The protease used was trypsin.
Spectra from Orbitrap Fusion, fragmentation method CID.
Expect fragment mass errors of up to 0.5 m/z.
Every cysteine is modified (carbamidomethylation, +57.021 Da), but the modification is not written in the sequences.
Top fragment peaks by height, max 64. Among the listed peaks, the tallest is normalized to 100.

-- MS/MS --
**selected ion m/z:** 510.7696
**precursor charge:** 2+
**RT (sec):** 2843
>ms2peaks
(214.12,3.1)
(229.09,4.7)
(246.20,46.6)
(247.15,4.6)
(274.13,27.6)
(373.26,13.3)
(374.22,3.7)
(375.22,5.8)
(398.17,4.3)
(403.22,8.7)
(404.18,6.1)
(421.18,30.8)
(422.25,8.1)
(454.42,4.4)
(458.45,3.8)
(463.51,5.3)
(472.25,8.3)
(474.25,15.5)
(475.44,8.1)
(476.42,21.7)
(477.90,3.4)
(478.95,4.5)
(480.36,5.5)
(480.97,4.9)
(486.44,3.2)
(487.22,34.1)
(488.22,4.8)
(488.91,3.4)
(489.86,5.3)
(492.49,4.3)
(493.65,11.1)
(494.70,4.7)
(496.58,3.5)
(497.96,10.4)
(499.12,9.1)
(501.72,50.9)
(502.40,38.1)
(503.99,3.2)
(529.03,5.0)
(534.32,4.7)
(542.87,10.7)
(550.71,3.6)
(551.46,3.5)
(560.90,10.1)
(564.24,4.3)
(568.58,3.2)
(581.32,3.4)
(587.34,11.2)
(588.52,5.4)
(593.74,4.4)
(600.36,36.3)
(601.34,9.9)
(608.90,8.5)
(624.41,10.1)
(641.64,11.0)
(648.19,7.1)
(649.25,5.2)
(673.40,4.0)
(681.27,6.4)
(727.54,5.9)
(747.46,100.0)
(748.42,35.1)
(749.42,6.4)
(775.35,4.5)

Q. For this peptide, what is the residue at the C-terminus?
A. Lysine, written K.

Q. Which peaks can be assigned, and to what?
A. 373.26: y3+; 487.22: y4+; 600.36: y5+; 747.46: y6+; 274.13: b2+; 421.18: b3+; 534.32: b4+; 403.22: b3-H2O+; 246.20: a2+; 501.72: precursor-H2O++; 422.25: b3+ iso1; 488.22: y4+ iso1; 601.34: y5+ iso1; 748.42: y6+ iso1

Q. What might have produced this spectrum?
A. CLFINPEK
Assignment confidence: almost certain

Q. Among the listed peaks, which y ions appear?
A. y3, y4, y5 and y6.

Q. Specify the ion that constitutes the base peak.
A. The peak at m/z 747.46 comes from y6+, that is, the last 6 residues (FINPEK), charge 1+.

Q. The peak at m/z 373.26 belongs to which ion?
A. The ion y3+ gives the peak at m/z 373.26; it corresponds to the last 3 residues (PEK), charge 1+.